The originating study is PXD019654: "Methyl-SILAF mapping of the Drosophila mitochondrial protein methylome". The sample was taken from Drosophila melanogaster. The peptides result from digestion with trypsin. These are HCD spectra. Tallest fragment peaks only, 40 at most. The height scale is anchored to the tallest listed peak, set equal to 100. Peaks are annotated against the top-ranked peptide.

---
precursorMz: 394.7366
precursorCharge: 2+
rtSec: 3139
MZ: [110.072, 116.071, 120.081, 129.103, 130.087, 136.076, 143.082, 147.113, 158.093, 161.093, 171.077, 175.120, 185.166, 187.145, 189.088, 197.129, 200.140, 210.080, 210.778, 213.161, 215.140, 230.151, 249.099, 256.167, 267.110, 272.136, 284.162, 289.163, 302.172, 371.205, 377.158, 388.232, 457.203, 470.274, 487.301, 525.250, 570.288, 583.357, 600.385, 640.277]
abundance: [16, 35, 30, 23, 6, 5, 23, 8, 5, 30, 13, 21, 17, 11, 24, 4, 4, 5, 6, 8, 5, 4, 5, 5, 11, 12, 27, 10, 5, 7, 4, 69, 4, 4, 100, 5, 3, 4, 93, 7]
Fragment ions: 158.09 -> y1-NH3, 161.09 -> a2, 171.08 -> b2-H2O, 175.12 -> y1, 185.17 -> internal IV-CO, 187.15 -> internal TI-CO, 189.09 -> b2, 197.13 -> internal TI-H2O, 213.16 -> internal IV, 215.14 -> internal TI, 272.14 -> y2-NH3, 284.16 -> b3-H2O, 289.16 -> y2, 302.17 -> b3, 371.21 -> y3-NH3, 388.23 -> y3, 470.27 -> y4-NH3, 487.30 -> y4, 583.36 -> y5-NH3, 600.39 -> y5
Peptide matches:
* STIVVNR 70%
Measured neutral mass: 787.459 Da